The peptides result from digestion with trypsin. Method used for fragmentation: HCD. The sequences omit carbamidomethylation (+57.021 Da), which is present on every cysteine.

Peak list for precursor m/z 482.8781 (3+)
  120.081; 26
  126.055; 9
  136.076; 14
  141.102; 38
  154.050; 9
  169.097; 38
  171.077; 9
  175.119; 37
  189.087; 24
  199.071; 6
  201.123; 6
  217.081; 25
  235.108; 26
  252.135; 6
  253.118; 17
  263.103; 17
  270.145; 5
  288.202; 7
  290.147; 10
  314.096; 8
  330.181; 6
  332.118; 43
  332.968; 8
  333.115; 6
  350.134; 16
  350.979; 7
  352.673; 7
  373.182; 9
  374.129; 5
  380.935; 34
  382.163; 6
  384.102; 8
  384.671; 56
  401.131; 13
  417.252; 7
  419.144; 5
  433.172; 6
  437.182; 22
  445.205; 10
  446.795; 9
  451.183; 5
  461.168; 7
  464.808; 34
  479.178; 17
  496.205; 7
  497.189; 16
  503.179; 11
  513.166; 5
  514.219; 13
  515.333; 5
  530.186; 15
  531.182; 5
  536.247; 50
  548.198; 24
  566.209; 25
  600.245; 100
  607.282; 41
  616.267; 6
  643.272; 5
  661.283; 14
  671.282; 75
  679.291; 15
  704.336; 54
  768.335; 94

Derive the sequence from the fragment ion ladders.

Converting the precursor at m/z 482.8781 (3+) to neutral mass gives 1445.612 Da.

Series: y; read from: C-terminus; start: water plus a proton (19.018):
y1 175.119: +156.101 = R
y2 290.147: +115.028 = D
y3 437.182: +147.035 = M(+15.99)
y4 600.245: +163.063 = Y
y5 671.282: +71.037 = A
y6 768.335: +97.053 = P
End of the y ladder to MH+: 678.28 = an unassigned stretch

The b series is read from the N-terminus and starts from a proton (1.007):
b2 217.081: +216.074 = a gap (could be D + T, or E + S, in either order)
b4 479.178: +262.097 = a gap (could be D + F, or M + M, in either order)
b5 566.209: +87.031 = S
b6 679.291: +113.082 = L/I

Combined: [gap 216.074][gap 262.097]SLPAYM(+15.99)DR. These steps give only the mass of each gap. Mass does not tell L from I, so L stands for either.

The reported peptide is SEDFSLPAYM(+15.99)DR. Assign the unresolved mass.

SE accounts for the 216.074 gap (calc. 216.075).
DF accounts for the 262.097 gap (calc. 262.095).
Its calculated mass is 1445.613 Da, and the precursor gives 1445.612.

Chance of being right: 99%
What each peak is:
* 120.081 = F immonium
* 136.076 = Y immonium
* 141.102 = internal-PA-CO
* 169.097 = internal-PA
* 175.119 = y1
* 189.087 = a2
* 199.071 = b2-H2O
* 201.123 = internal-SL
* 217.081 = b2
* 235.108 = internal-FS
* 263.103 = internal-DF
* 290.147 = y2
* 314.096 = b3-H2O
* 350.134 = internal-DFS
* 352.673 = y6-CH4SO++
* 373.182 = y3-CH4SO
* 384.671 = y6++
* 437.182 = y3
* 451.183 = a4
* 461.168 = b4-H2O
* 479.178 = b4
* 536.247 = y4-CH4SO
* 548.198 = b5-H2O
* 566.209 = b5
* 600.245 = y4
* 607.282 = y5-CH4SO
* 661.283 = b6-H2O
* 671.282 = y5
* 679.291 = b6
* 704.336 = y6-CH4SO
* 768.335 = y6